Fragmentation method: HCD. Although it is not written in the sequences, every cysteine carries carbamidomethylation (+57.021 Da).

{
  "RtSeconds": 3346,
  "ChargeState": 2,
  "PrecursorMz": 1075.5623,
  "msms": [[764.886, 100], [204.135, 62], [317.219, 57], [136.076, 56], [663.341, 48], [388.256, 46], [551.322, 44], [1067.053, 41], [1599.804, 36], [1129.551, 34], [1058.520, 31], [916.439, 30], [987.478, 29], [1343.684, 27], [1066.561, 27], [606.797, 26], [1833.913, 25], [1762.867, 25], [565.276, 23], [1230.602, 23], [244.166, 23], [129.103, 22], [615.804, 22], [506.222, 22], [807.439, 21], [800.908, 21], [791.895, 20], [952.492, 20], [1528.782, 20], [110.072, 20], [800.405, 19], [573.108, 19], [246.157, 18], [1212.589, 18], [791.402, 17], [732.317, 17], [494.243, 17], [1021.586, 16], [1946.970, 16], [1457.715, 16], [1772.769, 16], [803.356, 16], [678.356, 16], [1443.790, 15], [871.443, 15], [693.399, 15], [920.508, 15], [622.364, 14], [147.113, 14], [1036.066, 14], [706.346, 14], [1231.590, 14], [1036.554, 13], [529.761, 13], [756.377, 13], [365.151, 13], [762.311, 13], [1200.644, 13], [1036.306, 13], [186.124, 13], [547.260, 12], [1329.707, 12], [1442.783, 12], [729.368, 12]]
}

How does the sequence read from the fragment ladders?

Neutral mass 2149.110 Da (precursor m/z 1075.5623, 2+).

y series, reading in from the C-terminus, initial value water plus a proton (19.018):
y1 147.113: +128.095 = K
y2 204.135: +57.022 = G
y3 317.219: +113.084 = L/I
y4 388.256: +71.037 = A
y5 551.322: +163.066 = Y
y6 622.364: +71.042 = A
y7 693.399: +71.035 = A
y8 807.439: +114.040 = N
Step from the last y ion to MH+: 1342.68 = an unassigned stretch

b-ion ladder, read starting at the N-terminus, from a single proton (1.007):
b? 506.222: +505.215 = an unassigned stretch
b? 732.317: +226.095 = maybe E + P; order not shown
b? 803.356: +71.039 = A
b? 916.439: +113.083 = L/I
b? 987.478: +71.039 = A
b? 1058.520: +71.042 = A
b? 1129.551: +71.031 = A
b? 1230.602: +101.051 = T
b? 1343.684: +113.082 = L/I
b? 1457.715: +114.031 = N
b? 1599.804: +142.089 = possibly A + A
b? 1762.867: +163.063 = Y
b? 1833.913: +71.046 = A
Gap between the last b ion and the whole peptide (MH+, less water): 298.19 = an unassigned stretch

From these steps alone: <505.215><226.095>ALAAATLNAAYALGK. I and L are not distinguished.

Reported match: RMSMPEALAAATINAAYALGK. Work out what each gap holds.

- RMSM: calculated 505.214, observed 505.215
- PE: calculated 226.095, observed 226.095
Calculated mass 2149.102 Da; observed 2149.110 Da.

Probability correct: 99%
Peak identities:
* 129.103 = y(1)-H2O
* 136.076 = imm Y
* 147.113 = y(1)
* 186.124 = y(2)-H2O
* 204.135 = y(2)
* 317.219 = y(3)
* 388.256 = y(4)
* 506.222 = b(4)
* 529.761 = b(10) 2+
* 551.322 = y(5)
* 565.276 = b(11) 2+
* 606.797 = b(12)-H2O 2+
* 615.804 = b(12) 2+
* 622.364 = y(6)
* 663.341 = b(13)-H2O 2+
* 693.399 = y(7)
* 729.368 = b(14) 2+
* 732.317 = b(6)
* 756.377 = b(15)-NH3 2+
* 764.886 = b(15) 2+
* 791.402 = b(16)-H2O 2+
* 791.895 = b(16)-NH3 2+
* 800.405 = b(16) 2+
* 800.908 = b(16) 2+ iso1
* 803.356 = b(7)
* 807.439 = y(8)
* 916.439 = b(8)
* 987.478 = b(9)
* 1058.520 = b(10)
* 1066.561 = precursor-H2O 2+
* 1067.053 = precursor-NH3 2+
* 1129.551 = b(11)
* 1212.589 = b(12)-H2O
* 1230.602 = b(12)
* 1343.684 = b(13)
* 1457.715 = b(14)
* 1599.804 = b(16)
* 1762.867 = b(17)
* 1833.913 = b(18)